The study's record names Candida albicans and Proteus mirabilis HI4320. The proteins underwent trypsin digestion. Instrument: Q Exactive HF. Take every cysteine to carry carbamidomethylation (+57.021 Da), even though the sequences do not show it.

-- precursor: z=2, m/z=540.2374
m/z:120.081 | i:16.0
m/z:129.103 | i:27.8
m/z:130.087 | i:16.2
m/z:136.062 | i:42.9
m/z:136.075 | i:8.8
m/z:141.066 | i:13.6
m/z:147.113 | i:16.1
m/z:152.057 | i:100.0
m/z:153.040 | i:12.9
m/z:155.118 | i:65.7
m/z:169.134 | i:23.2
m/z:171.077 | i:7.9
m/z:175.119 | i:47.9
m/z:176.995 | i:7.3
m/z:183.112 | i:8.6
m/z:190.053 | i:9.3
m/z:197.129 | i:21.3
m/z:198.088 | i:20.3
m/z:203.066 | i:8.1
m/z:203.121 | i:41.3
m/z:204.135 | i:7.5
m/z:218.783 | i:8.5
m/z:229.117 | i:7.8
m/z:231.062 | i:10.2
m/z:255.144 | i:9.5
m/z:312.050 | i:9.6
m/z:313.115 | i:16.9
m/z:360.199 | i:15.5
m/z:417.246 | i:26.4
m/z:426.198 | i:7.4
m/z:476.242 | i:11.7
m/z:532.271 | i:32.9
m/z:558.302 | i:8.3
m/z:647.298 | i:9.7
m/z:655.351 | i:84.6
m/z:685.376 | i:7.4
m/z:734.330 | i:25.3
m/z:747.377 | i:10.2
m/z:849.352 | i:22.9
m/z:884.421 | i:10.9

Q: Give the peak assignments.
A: 175.119 = y1; 417.246 = y3; 532.271 = y4; 647.298 = y5; 734.330 = y6; 849.352 = y7; 203.121 = a2

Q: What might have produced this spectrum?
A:
1) VMDSN[+0.9840]DLER - secure

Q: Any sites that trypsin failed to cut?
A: Zero.

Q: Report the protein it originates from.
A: Large ribosomal subunit assembly factor BipA (typA, B4EZC1, Proteus mirabilis), residues 42 to 50.